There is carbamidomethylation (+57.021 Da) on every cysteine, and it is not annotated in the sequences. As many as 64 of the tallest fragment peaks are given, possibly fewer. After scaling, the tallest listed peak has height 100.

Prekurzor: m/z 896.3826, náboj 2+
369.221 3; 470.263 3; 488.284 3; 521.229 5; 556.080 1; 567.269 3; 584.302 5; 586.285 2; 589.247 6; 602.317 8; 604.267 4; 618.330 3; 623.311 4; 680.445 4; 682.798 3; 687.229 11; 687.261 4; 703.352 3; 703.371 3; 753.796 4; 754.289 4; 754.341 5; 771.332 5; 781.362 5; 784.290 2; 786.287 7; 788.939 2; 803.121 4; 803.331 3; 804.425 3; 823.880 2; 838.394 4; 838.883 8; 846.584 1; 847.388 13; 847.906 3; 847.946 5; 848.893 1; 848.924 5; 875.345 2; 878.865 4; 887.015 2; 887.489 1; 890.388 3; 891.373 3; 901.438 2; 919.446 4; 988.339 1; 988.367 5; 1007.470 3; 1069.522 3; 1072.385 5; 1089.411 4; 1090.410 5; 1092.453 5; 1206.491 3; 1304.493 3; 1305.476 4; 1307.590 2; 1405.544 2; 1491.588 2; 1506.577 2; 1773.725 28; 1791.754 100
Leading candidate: VSVTTNTTDSVS[Phospho]DEEK - 0.99
Modified residues: phosphorylation on S12; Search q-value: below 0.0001; Protein: Dual E2 ubiquitin-conjugating enzyme/E3 ubiquitin-protein ligase BIRC6 (BIRC6, Q9NR09); Protein positions: 2944-2959; Organism: Homo sapiens
Fragment assignments:
687.229 y5
786.287 y6
988.339 y8
1089.411 y9
1304.493 y11
1405.544 y12
1506.577 y13
753.796 y13++
803.331 y14++
602.317 b6
703.371 b7
804.425 b8
919.446 b9
589.247 y5-H3PO4
890.388 y8-H3PO4
1072.385 y9-NH3
1092.453 y10-H3PO4
1206.491 y11-H3PO4
754.341 y14-H3PO4++
470.263 b5-H2O
584.302 b6-H2O
901.438 b9-H2O
847.388 precursor-H3PO4++
1791.754 precursor
1090.410 y9 13C

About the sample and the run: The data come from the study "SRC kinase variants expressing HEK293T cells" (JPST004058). This one is from Homo sapiens. Conditions of this sample: strain: HEK293T; material: cell lysate; extract: TiO2 phosphopeptide enrichment; genotype: GFP only (control). Cleaved with trypsin.